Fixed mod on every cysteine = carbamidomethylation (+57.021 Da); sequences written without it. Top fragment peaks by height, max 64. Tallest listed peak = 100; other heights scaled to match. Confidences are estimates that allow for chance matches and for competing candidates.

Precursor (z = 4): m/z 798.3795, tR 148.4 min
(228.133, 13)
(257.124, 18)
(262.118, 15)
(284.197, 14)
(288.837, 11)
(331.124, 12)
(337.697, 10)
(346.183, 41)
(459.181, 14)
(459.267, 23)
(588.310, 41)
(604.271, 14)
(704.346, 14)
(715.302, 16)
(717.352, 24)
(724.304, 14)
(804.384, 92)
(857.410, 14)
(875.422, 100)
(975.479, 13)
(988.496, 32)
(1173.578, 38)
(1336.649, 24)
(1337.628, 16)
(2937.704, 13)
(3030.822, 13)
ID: GSDAQQQFQSIAGQFNFYGQLASEELGNR
Confidence: 90%
Close rivals: -
Precursor mass error: +4.3 ppm; Intensity explained: 78%; Bond coverage: 12 of 28; Source protein: Soluble lytic murein transglycosylase (Rmet_0176, Q1LS14); Residues: 363-391; Organism: Cupriavidus metallidurans; Measured neutral mass: 3189.489 Da
Explained peaks: {"257.124": "QQ internal", "262.118": "FN internal", "331.124": "b4+", "346.183": "y3+", "459.181": "b5+", "459.267": "y4+", "588.310": "y5+", "715.302": "b7+", "717.352": "y6+", "804.384": "y7+", "857.410": "y8-H2O+", "875.422": "y8+", "988.496": "y9+", "1173.578": "y11+", "1336.649": "y12+"}

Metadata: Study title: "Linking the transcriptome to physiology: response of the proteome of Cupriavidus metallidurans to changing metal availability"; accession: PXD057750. organism=Cupriavidus metallidurans CH34. Recorded for this sample: medium: Tris-buffered mineral salt medium with sodium gluconate. Proteolysis: trypsin. Acquired on Orbitrap Exploris 480 with HCD.